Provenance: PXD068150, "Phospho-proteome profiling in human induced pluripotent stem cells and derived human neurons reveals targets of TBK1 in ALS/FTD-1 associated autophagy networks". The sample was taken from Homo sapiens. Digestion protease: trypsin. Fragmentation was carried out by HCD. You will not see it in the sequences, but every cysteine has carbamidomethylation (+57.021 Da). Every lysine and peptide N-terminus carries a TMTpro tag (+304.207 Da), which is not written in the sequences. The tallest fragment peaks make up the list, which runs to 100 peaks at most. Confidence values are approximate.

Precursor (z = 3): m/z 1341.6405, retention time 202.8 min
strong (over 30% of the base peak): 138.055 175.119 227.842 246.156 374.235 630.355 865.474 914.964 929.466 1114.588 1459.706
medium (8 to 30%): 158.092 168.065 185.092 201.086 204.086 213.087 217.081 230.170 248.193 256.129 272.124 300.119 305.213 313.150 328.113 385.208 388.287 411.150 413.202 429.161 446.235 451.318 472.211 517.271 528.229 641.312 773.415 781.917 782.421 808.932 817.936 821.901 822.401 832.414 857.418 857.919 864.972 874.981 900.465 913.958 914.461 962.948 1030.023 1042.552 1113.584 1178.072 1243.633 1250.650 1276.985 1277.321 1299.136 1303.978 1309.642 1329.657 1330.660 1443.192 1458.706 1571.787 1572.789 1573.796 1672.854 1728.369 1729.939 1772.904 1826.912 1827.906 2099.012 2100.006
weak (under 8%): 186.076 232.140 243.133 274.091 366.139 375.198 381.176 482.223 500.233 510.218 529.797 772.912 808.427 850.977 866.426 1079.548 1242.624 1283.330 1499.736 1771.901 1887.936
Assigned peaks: y1 +R (175.119); y2 +A (246.156); y3 +E (375.198); y4 +A (446.235); y5 +A (517.271); y6 +I (630.355); y8 +SD (832.414); y9 +P (929.466); y10 +L (1042.552); y11 +A (1113.584); y12 +E (1242.624); y13 +S (1329.657); y14 +E (1458.706); y15 +I (1571.787); y17 +TV (1771.901); y20 +PDD (2099.012); b1 +S[Phospho] (472.211); b4²⁺ +PGK (529.797); b12²⁺ (962.948); y1-NH3 (158.092); b10-H3PO4²⁺ (821.901); b11-H3PO4²⁺ (857.418); b12-H3PO4 (1826.912); b12-H3PO4²⁺ (913.958); int. AEA (272.124); int. PSD (300.119); int. PDD (328.113); int. IAAE (385.208); int. LPSD (413.202); int. PDDT (429.161); int. PDDTV (528.229); int. PDDTVI (641.312); whole tag (305.213); b10-H3PO4²⁺ isotope (822.401); b11-H3PO4²⁺ isotope (857.919); b12-H3PO4²⁺ isotope (914.461); b12-H3PO4²⁺ 2nd isotope (914.964); y11 isotope (1114.588); y12 isotope (1243.633); y13 isotope (1330.660); y14 isotope (1459.706); y15 isotope (1572.789); y15 2nd isotope (1573.796); b12-H3PO4 isotope (1827.906)
Possible peptides:
- S[Phospho]PGKAEAES[Phospho]DALPDDTVIESEALPSDIAAEAR, very strong
Modifications: phosphorylation on S1 and phosphorylation on S9 | Chemical formula: C152[13C]14H272N38[15N]4O68P2 | Calculated mass: 4021.8943 Da | Bond coverage: 18 of 31 | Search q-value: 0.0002 | Neutral mass: 4021.900 Da